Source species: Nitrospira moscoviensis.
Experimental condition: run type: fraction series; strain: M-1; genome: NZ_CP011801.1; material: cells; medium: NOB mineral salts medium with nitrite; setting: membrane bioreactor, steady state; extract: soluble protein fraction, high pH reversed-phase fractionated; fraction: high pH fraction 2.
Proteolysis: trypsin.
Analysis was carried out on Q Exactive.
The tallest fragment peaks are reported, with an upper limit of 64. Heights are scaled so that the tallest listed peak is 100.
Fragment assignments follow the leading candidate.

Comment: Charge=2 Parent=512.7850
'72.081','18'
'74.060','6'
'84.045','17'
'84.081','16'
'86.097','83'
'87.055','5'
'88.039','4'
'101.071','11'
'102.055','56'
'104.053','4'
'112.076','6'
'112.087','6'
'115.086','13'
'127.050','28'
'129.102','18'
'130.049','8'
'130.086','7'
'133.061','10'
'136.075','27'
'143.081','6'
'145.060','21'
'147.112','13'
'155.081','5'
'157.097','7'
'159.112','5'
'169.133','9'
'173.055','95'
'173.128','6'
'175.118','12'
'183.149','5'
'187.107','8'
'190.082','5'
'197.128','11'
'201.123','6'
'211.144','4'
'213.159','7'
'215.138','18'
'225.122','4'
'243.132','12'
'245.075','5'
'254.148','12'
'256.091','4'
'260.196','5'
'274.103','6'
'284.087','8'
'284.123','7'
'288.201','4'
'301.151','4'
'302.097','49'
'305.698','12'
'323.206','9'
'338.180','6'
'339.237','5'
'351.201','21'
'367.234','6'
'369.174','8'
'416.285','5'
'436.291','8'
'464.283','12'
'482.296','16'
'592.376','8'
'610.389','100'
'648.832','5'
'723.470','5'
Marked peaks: y1 +K at 147.112, y2 +I at 260.196, y4 +GV at 416.285, y6 +PP at 610.389, y6^2 at 305.698, y7 +L at 723.470, b2 +GD at 173.055, b3 +E at 302.097, y1-H2O at 129.102, y1-NH3 at 130.086, b3-H2O at 284.087, a2 at 145.060, a3 at 274.103, internal-PG at 155.081, internal-GV at 157.097, internal-LP-CO at 183.149, internal-LP at 211.144, internal-VI at 213.159, internal-EL-CO at 215.138, internal-EL-H2O at 225.122, internal-EL at 243.132, internal-DE at 245.075, internal-PGV at 254.148, internal-PPGV at 351.201, internal-PGVI at 367.234, internal-PPGVI at 464.283, Imm-V at 72.081, Imm-E-H2O at 84.045, Imm-K-NH3 at 84.081, Imm-L/I at 86.097, Imm-D at 88.039, Imm-E at 102.055
Possible sequences:
1. GDELPPGVIK, probability 0.99
Calculated mass: 1023.5601 Da
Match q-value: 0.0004
From protein: DNA-directed RNA polymerase subunit beta (rpoB, A0A0K2GAJ6)